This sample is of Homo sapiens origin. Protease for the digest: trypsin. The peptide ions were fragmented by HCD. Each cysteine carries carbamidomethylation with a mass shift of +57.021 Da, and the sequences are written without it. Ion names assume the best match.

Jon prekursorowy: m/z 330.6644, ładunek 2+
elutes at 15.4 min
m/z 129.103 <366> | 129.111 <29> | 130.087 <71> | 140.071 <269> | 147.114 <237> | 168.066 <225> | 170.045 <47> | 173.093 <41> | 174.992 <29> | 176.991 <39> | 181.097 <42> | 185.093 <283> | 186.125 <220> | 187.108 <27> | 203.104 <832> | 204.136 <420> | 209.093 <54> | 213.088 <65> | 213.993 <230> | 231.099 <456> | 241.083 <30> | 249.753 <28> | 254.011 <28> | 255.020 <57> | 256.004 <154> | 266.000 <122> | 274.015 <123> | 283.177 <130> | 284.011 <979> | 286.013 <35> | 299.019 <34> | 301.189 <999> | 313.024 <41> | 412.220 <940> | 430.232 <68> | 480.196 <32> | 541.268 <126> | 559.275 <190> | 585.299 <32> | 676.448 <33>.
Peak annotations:
- 147.11: y1 +K
- 204.14: y2 +G
- 301.19: y3 +P
- 430.23: y4 +E
- 559.28: y5 +E
- 231.10: b2 +TE
- 129.10: y1-H2O
- 130.09: y1-NH3
- 186.13: y2-H2O
- 187.11: y2-NH3
- 283.18: y3-H2O
- 412.22: y4-H2O
- 541.27: y5-H2O
- 213.09: b2-H2O
- 203.10: a2
Possible sequences: {"TEEPGK": 0.99}
Chemical formula: C27H45N7O12
Precursor error: +2.5 ppm
Matched intensity: 63%
Backbone bonds with an ion: 5 of 5